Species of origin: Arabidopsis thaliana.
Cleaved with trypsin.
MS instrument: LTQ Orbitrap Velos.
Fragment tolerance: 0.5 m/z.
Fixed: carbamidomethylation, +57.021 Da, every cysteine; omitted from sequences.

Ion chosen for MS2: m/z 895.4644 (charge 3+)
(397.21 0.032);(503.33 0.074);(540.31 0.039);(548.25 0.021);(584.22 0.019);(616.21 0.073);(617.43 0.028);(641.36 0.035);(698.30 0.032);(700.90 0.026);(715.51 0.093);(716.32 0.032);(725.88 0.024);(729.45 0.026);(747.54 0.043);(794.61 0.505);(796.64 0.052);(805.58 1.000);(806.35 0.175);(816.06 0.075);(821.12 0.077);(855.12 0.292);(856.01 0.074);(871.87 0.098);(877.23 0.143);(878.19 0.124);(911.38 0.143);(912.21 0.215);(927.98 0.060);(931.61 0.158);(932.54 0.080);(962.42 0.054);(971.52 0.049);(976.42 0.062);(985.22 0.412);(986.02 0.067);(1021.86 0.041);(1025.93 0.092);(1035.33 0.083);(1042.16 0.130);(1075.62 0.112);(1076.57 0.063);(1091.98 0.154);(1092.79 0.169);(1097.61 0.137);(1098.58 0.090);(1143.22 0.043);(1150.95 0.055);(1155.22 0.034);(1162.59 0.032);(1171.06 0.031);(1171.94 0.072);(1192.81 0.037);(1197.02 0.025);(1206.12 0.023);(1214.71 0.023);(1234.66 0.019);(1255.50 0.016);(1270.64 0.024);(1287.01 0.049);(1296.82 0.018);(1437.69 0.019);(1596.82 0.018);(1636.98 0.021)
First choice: LDDGTTLFLVPPSDFLTDVLQVTR with a sodium ion in place of a proton (+21.982 Da) (unlocalised) [40%]
Neutral mass: 2683.371 Da
Peak identities:
(397.21 0.032) ?;(503.33 0.074) y4;(540.31 0.039) ?;(548.25 0.021) ?;(584.22 0.019) ?;(616.21 0.073) ?;(617.43 0.028) ?;(641.36 0.035) ?;(698.30 0.032) ?;(700.90 0.026) ?;(715.51 0.093) y6;(716.32 0.032) ?;(725.88 0.024) ?;(729.45 0.026) ?;(747.54 0.043) b14++;(794.61 0.505) ?;(796.64 0.052) y14-H2O++;(805.58 1.000) y14++;(806.35 0.175) ?;(816.06 0.075) ?;(821.12 0.077) b15++;(855.12 0.292) y15++;(856.01 0.074) ?;(871.87 0.098) ?;(877.23 0.143) b16++;(878.19 0.124) ?;(911.38 0.143) y16++;(912.21 0.215) ?;(927.98 0.060) b17++;(931.61 0.158) y8;(932.54 0.080) y8 isotope;(962.42 0.054) ?;(971.52 0.049) ?;(976.42 0.062) ?;(985.22 0.412) y17++;(986.02 0.067) ?;(1021.86 0.041) ?;(1025.93 0.092) b19-H2O++;(1035.33 0.083) b19++;(1042.16 0.130) ?;(1075.62 0.112) b10;(1076.57 0.063) b10 isotope;(1091.98 0.154) b20++ or y19++;(1092.79 0.169) ?;(1097.61 0.137) ?;(1098.58 0.090) ?;(1143.22 0.043) ?;(1150.95 0.055) ?;(1155.22 0.034) ?;(1162.59 0.032) ?;(1171.06 0.031) y21++;(1171.94 0.072) ?;(1192.81 0.037) ?;(1197.02 0.025) ?;(1206.12 0.023) ?;(1214.71 0.023) ?;(1234.66 0.019) ?;(1255.50 0.016) ?;(1270.64 0.024) ?;(1287.01 0.049) ?;(1296.82 0.018) ?;(1437.69 0.019) ?;(1596.82 0.018) ?;(1636.98 0.021) ?